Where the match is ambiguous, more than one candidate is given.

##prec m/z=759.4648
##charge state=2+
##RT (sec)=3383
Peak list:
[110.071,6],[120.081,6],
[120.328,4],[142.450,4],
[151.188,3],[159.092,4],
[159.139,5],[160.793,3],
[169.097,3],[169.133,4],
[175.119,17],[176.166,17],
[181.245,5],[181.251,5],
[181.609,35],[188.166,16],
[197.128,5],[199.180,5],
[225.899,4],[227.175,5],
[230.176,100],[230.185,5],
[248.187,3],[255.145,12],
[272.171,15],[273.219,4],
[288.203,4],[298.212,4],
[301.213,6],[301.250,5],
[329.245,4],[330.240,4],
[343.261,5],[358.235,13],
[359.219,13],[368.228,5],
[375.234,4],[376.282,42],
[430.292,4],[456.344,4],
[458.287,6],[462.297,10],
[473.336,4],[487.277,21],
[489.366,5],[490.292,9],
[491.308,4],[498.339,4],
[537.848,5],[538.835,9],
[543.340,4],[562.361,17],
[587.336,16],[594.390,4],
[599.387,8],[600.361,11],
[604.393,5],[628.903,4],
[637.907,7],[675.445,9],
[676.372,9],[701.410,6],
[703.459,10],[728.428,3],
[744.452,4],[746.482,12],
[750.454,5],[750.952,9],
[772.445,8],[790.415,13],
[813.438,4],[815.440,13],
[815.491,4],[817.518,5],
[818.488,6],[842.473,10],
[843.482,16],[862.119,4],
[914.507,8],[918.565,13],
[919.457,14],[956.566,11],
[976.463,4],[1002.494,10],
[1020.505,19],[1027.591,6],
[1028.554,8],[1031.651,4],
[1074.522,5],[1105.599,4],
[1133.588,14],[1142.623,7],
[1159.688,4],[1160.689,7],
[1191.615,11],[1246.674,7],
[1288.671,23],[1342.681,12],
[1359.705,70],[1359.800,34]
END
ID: (tmt)-QEITAALWK(tmt)
ID confidence: high
Modifications: a TMT 6/10/11-plex tag on the N-terminus and a TMT 6/10/11-plex tag on K9 | Molecular formula: C65[13C]8H118N14[15N]2O18 | Monoisotopic mass: 1516.9019 Da | Precursor error: +8.6 ppm | Intensity explained: 22% | Backbone bonds with an ion: 8 of 8 | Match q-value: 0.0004 | Neutral mass: 1516.915 Da | Residues whose order the peaks leave open: none
Ion assignments: 159.092: imm W; 330.240: a1; 358.235: b1; 376.282: y1; 487.277: b2; 562.361: y2; 600.361: b3; 675.445: y3; 701.410: b4; 744.452: a5; 746.482: y4; 750.454: precursor-H2O²⁺; 750.952: precursor-NH3²⁺; 772.445: b5; 815.491: a6; 817.518: y5; 843.482: b6; 918.565: y6; 956.566: b7; 1031.651: y7; 1160.689: y8

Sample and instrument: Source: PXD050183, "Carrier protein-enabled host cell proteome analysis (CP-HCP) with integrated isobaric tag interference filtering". The sample is from Escherichia coli. The sample was digested using trypsin. Setup: Orbitrap Fusion, HCD.